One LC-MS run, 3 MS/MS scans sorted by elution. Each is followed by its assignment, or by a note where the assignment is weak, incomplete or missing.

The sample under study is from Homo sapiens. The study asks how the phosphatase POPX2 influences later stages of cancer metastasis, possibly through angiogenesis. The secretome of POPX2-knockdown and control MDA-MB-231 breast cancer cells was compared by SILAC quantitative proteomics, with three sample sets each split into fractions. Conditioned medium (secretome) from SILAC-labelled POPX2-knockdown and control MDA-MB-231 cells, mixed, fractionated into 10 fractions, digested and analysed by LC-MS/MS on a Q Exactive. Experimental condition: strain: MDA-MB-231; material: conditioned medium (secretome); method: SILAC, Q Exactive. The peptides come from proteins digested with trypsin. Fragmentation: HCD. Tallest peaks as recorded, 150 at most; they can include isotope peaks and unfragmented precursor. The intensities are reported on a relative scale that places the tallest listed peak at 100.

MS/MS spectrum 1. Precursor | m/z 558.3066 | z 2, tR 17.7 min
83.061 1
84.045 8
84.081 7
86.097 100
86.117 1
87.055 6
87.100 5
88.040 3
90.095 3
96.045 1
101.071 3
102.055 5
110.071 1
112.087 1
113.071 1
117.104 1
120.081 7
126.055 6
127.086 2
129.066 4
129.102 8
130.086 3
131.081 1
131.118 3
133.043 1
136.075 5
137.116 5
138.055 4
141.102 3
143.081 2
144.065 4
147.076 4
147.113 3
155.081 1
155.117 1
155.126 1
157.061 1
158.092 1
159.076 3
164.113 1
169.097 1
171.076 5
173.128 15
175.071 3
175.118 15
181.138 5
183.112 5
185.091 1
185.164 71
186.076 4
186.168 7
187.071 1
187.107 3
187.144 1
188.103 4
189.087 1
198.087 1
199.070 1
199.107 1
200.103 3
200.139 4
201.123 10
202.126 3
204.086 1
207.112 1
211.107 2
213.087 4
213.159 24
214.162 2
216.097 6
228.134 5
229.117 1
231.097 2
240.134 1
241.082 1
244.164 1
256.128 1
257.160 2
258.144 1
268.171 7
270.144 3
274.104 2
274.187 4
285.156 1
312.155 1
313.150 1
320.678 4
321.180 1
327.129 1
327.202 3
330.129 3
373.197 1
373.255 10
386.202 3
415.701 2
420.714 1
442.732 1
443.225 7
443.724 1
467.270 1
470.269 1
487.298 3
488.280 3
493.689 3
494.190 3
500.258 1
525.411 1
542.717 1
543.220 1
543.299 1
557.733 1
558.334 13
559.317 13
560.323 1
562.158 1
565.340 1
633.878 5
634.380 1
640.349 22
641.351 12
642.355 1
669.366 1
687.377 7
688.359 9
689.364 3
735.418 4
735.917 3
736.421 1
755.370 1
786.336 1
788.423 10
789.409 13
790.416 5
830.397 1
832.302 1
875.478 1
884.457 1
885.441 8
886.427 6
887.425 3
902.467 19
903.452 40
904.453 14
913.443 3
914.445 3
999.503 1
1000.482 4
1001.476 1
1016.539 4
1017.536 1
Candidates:
#1 VLNTEAN[+0.9840]VVR | probable, 95%
Modified residues: deamidation on N7
Chemical formula: C47H82N14O17
Observed mass: 1114.599 Da
Annotation: 84.045 = imm E-H2O; 86.097 = imm L/I; 87.055 = imm N; 87.100 = imm L/I M+1; 102.055 = imm E; 112.087 = imm R-NH3; 158.092 = y_1-NH3; 159.076 = AN[+0.9840]-CO internal; 175.118 = y_1; 185.164 = a_2; 186.168 = a_2 M+1; 187.071 = AN[+0.9840] internal; 188.103 = NT-CO internal; 198.087 = NT-H2O internal; 200.139 = LN-CO internal; 213.087 = TE-H2O internal; 213.159 = b_2; 214.162 = b_2 M+1; 216.097 = NT internal; 228.134 = LN internal; 231.097 = TE internal; 257.160 = y_2-NH3; 274.187 = y_2; 327.202 = b_3; 373.255 = y_3; 386.202 = y_7-H2O++; 443.225 = y_8-H2O++; 443.724 = y_8-H2O++ M+1; 470.269 = y_4-H2O; 488.280 = y_4; 500.258 = y_9-NH3++; 688.359 = y_6; 689.364 = y_6 M+1; 789.409 = y_7; 790.416 = y_7 M+1; 885.441 = y_8-H2O; 886.427 = y_8-NH3; 887.425 = y_8-NH3 M+1; 903.452 = y_8; 904.453 = y_8 M+1; 999.503 = y_9-NH3; 1016.539 = y_9; 1017.536 = y_9 M+1

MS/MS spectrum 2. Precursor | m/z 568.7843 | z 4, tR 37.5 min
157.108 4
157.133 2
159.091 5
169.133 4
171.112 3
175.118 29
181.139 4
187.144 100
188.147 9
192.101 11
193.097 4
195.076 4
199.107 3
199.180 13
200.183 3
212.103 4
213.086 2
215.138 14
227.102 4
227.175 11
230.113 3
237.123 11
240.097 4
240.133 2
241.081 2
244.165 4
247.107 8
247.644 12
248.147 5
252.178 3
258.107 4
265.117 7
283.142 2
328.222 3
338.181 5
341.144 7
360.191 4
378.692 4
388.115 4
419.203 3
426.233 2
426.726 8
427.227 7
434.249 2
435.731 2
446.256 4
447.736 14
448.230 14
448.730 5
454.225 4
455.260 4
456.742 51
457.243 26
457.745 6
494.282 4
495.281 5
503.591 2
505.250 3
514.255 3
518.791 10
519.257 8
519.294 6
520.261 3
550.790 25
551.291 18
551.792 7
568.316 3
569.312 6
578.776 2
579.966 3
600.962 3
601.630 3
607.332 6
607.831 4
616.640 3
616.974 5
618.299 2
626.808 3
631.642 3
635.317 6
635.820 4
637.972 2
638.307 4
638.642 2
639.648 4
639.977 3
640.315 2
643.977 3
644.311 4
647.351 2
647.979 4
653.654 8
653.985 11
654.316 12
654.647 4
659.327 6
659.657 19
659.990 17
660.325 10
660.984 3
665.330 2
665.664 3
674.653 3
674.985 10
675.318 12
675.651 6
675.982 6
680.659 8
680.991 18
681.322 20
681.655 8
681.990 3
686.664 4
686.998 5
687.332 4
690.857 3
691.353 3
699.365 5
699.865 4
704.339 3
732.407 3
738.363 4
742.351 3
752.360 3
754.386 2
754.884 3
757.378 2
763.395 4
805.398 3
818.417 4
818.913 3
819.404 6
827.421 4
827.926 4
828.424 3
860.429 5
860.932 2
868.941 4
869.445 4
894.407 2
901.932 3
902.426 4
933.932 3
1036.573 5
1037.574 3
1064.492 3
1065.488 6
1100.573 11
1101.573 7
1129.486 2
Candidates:
#1 TIQEM[+15.9949]QQKLEDFRDYRR | secure, 99%
Modified residues: oxidation on M5
Chemical formula: C96H154N30O32S
Observed mass: 2271.108 Da
Annotation: 157.108 = y_1-H2O; 175.118 = y_1; 187.144 = a_2; 188.147 = a_2 M+1; 215.138 = b_2; 230.113 = QE-CO internal; 240.097 = QE-H2O internal; 247.644 = y_3++; 248.147 = y_3++ M+1; 258.107 = QE internal; 419.203 = DFR internal; 447.736 = y_6-H2O++; 448.230 = y_6-NH3++; 448.730 = y_6-NH3++ M+1; 454.225 = b_4-H2O; 456.742 = y_6++; 457.243 = y_6++ M+1; 457.745 = y_6++ M+2; 494.282 = y_3; 505.250 = y_7-H2O++; 514.255 = y_7++; 578.776 = y_8++; 600.962 = y_13+++; 626.808 = y_9-NH3++; 635.317 = y_9++; 635.820 = y_9++ M+1; 643.977 = y_14+++; 644.311 = y_14+++ M+1; 686.664 = y_15+++; 686.998 = y_15+++ M+1; 687.332 = y_15+++ M+2; 690.857 = y_10-NH3++; 691.353 = y_10-NH3++ M+1; 699.365 = y_10++; 699.865 = y_10++ M+1; 754.386 = y_11-H2O++; 754.884 = y_11-NH3++; 763.395 = y_11++; 818.417 = y_12-H2O++; 818.913 = y_12-H2O++ M+1; 827.421 = y_12++; 827.926 = y_12++ M+1; 828.424 = y_12++ M+2

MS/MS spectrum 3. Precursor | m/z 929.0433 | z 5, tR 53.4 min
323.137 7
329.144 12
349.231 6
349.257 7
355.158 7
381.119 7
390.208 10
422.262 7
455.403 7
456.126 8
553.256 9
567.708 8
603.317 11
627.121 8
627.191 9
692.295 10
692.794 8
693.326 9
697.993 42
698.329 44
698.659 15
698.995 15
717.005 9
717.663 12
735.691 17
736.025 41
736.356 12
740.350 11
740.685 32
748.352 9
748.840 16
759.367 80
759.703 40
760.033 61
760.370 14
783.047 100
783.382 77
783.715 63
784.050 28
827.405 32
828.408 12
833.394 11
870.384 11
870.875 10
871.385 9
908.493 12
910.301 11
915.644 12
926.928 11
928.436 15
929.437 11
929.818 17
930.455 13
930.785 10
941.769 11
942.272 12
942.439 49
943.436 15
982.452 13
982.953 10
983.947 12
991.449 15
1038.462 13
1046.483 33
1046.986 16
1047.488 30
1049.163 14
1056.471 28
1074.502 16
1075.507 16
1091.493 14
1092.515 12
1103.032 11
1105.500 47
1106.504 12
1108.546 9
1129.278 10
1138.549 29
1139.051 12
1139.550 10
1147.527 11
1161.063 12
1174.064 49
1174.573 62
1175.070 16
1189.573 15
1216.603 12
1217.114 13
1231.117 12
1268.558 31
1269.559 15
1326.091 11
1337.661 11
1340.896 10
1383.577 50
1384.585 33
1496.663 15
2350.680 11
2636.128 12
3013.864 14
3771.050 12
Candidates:
#1 KHEAFESDLAAHQDRVEQIAAIAQ[+0.9840]ELNELDYYDSHNVNTR | favoured, 80%
#2 KHEAFESDLAAHQDRVEQIAAIAQELNELDYYDSHNVNTR as its M+1 isotope | outside chance, 5%
Observed mass: 4640.180 Da
Annotation, assuming the first: 390.208 = y_3; 553.256 = y_9++; 603.317 = y_5; 692.295 = y_11++; 692.794 = y_11++ M+1; 697.993 = b_18+++; 698.329 = b_18+++ M+1; 698.659 = b_18+++ M+2; 698.995 = b_18+++ M+3; 735.691 = b_19+++; 736.025 = b_19+++ M+1; 736.356 = b_19+++ M+2; 748.840 = y_12++; 759.367 = b_20+++; 759.703 = b_20+++ M+1; 760.033 = b_20+++ M+2; 760.370 = b_20+++ M+3; 783.047 = b_21+++; 783.382 = b_21+++ M+1; 783.715 = b_21+++ M+2; 784.050 = b_21+++ M+3; 827.405 = y_7; 828.408 = y_7 M+1; 870.384 = y_14++; 926.928 = y_15++; 942.439 = y_8; 943.436 = y_8 M+1; 982.452 = b_17++; 982.953 = b_17++ M+1; 991.449 = y_16++; 1046.483 = b_18++; 1046.986 = b_18++ M+1; 1047.488 = b_18++ M+2; 1049.163 = b_28+++; 1091.493 = y_18++; 1103.032 = b_19++; 1105.500 = y_9; 1106.504 = y_9 M+1; 1138.549 = b_20++; 1139.051 = b_20++ M+1; 1139.550 = b_20++ M+2; 1174.064 = b_21++; 1174.573 = b_21++ M+1; 1175.070 = b_21++ M+2; 1268.558 = y_10; 1269.559 = y_10 M+1; 1383.577 = y_11; 1384.585 = y_11 M+1; 1496.663 = y_12